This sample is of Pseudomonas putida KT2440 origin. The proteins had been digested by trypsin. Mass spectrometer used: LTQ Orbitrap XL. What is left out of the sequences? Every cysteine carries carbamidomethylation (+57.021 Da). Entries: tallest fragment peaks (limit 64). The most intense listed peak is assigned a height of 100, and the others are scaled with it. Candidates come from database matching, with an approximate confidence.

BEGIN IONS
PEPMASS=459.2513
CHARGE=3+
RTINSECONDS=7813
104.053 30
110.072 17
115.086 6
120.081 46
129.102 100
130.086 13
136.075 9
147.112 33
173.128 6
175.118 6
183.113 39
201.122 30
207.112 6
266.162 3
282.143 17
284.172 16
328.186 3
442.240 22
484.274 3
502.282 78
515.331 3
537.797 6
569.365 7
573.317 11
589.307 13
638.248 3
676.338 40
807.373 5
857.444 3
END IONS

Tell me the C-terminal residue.
The residue is lysine (K).

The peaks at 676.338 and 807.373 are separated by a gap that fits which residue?
A difference of 131.035 is observed; it matches methionine (M), residue mass 131.040.

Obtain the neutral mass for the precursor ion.
1374.732 Da, i.e. (m/z − 1.00728) × 3.

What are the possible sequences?
LKVDLMSFSAHK [0.99]

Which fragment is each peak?
104.05,Imm-M
110.07,Imm-H
120.08,Imm-F
129.10,y_1-H2O
130.09,y_1-NH3
147.11,y_1
266.16,y_2-H2O
284.17,y_2
328.19,int VDL
442.24,y_4
569.37,b_5
589.31,y_5
676.34,y_6
807.37,y_7

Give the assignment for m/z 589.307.
The peak at m/z 589.307 belongs to y_5, i.e. the last 5 residues (FSAHK), charge 1+.

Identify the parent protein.
Cysteine desulfurase IscS (iscS, Q88PK8), residues 195 to 206.

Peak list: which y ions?
y1, y2, y4, y5, y6 and y7.

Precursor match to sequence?
The error is -0.6 ppm relative to the theoretical m/z of 459.2516.